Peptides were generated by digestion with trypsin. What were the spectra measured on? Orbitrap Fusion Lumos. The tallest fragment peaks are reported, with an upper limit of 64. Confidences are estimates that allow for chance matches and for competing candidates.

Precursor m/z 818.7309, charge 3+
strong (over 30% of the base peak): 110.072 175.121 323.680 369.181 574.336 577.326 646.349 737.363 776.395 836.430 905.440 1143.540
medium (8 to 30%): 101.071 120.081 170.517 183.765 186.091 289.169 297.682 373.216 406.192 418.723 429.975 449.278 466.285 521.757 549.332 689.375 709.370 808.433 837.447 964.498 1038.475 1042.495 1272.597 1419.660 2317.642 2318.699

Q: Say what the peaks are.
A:
175.121	y1
574.336	y5
689.375	y6
776.395	y7
905.440	y8
1042.495	y9
521.757	y9++
1143.540	y10
1272.597	y11
1419.660	y12
449.278	b2
577.326	b3
737.363	b4
836.430	b5
964.498	b6
1038.475	b16-H2O++
549.332	a3
709.370	a4
808.433	a5
101.071	Q immonium
110.072	H immonium
120.081	F immonium

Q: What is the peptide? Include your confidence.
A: [+304.2071]-SGQC[+57.0215]VQAFETHESDVNSVR
Assignment confidence: very high
Lower-ranked matches: nothing close

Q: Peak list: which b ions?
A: b2, b3, b4, b5 and b6.

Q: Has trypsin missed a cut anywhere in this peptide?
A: None.

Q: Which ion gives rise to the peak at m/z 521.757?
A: The peak at m/z 521.757 comes from y9++, that is, the last 9 residues (HESDVNSVR), charge 2+.